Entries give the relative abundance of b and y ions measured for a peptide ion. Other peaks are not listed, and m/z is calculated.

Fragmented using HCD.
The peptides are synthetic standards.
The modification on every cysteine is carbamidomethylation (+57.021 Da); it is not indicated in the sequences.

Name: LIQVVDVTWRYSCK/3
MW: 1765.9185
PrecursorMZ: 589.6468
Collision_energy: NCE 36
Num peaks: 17
147.113 43 y1
227.175 32 b2
307.143 21 y2
355.234 26 b3
394.175 14 y3
500.737 19 y7++
550.271 41 y8++
557.239 11 y4
607.785 45 y9++
657.319 46 y10++
706.853 24 y11++
713.340 21 y5
899.419 39 y6
1000.467 100 y7
1099.535 47 y8
1214.562 75 y9
1313.631 62 y10

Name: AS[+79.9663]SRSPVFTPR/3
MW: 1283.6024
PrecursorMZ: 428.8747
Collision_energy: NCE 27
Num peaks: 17
175.119 6 y1
187.113 1 y3++
239.043 2 b2
260.648 4 y4++
272.172 20 y2
333.634 2 b6++
358.708 2 y6++
373.219 21 y3
480.275 1 y8++
520.288 100 y4
523.791 15 y9++
569.208 3 b5
607.290 2 y10++
619.356 7 y5
716.409 4 y6
765.329 4 b7
803.441 3 y7

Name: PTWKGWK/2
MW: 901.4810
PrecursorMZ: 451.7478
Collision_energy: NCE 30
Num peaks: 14
147.113 23 y1
199.108 30 b2
333.192 7 y2
352.698 3 y5++
378.695 2 b6++
385.187 4 b3
390.214 43 y3
403.221 14 y6++
513.282 7 b4
518.309 27 y4
570.303 6 b5
704.388 76 y5
756.383 8 b6
805.436 100 y6

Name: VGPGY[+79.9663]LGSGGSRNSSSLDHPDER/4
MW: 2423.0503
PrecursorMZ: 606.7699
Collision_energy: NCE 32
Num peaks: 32
157.097 15 b2
175.119 15 y1
258.624 22 y4++
304.162 91 y2
327.154 29 y5++
384.667 8 y6++
419.188 9 y3
516.241 100 y4
519.573 3 y14+++
538.580 4 y15+++
554.201 7 b5
567.591 9 y16+++
571.757 3 y10++
586.598 50 y17+++
624.293 42 y18+++
628.779 6 y11++
653.300 39 y5
667.285 6 b6
705.303 29 y19+++
724.307 72 b7
750.654 6 b22+++
756.661 49 y21+++
768.327 14 y6
775.668 29 y22+++
778.856 5 y14++
807.367 10 y15++
850.883 10 y16++
879.393 46 y17++
881.411 6 y7
886.386 9 b18++
935.936 16 y18++
1085.961 10 y20++

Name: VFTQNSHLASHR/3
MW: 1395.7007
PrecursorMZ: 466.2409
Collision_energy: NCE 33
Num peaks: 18
175.119 42 y1
247.144 20 b2
292.169 1 y5++
312.178 11 y2
348.192 1 b3
360.699 15 y6++
399.210 34 y3
404.215 8 y7++
461.236 23 y8++
470.247 74 y4
525.265 16 y9++
575.789 100 y10++
583.331 65 y5
649.323 36 y11++
720.390 39 y6
807.422 33 y7
921.465 54 y8
1049.524 7 y9

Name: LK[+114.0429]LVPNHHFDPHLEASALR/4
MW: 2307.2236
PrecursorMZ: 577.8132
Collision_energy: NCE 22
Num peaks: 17
356.229 2 b2
448.751 3 y8++
469.313 1 b3
497.277 100 y9++
527.301 2 b8++
554.967 1 b13+++
568.382 4 b4
580.957 2 y15+++
628.325 3 y11++
646.352 4 y6
651.674 4 y17+++
658.349 84 b10++
696.855 2 y12++
706.875 1 b11++
732.387 1 y18+++
759.436 5 y7
775.405 2 b12++

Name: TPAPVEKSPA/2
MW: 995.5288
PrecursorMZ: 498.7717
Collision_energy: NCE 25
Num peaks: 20
187.108 53 y2
199.108 46 b2
270.145 67 b3
274.140 11 y3
364.203 45 y7++
367.198 3 b4
399.721 57 y8++
402.235 5 y4
405.721 3 b8++
448.248 48 y9++
454.248 17 b9++
466.266 4 b5
531.277 8 y5
595.309 6 b6
630.346 10 y6
723.404 16 b7
727.398 100 y7
798.436 36 y8
810.436 31 b8
895.488 3 y9

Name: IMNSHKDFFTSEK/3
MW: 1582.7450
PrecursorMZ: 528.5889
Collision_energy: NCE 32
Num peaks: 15
147.113 24 y1
245.132 8 b2
276.155 8 y2
363.187 16 y3
464.235 16 y4
501.251 4 y8++
569.780 30 y9++
611.304 9 y5
613.296 22 y10++
670.318 60 y11++
735.838 100 y12++
758.372 14 y6
873.399 22 y7
1001.494 20 y8
1138.553 5 y9

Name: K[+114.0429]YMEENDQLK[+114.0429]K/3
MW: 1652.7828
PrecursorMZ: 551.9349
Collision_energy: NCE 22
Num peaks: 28
147.113 36 y1
315.700 15 y4++
333.649 4 b4++
373.214 30 y5++
389.251 58 y2
398.171 8 b5++
406.208 37 b2
430.235 26 y6++
455.192 17 b6++
494.757 11 y7++
502.335 100 y3
512.706 57 b7++
537.249 31 b3
559.278 12 y8++
576.735 27 b8++
624.798 37 y9++
630.393 46 y4
633.277 11 b9++
666.292 45 b4
706.330 14 y10++
745.420 43 y5
754.346 47 b10++
795.334 62 b5
859.463 15 y6
909.377 21 b6
1024.404 19 b7
1152.463 11 b8
1265.547 4 b9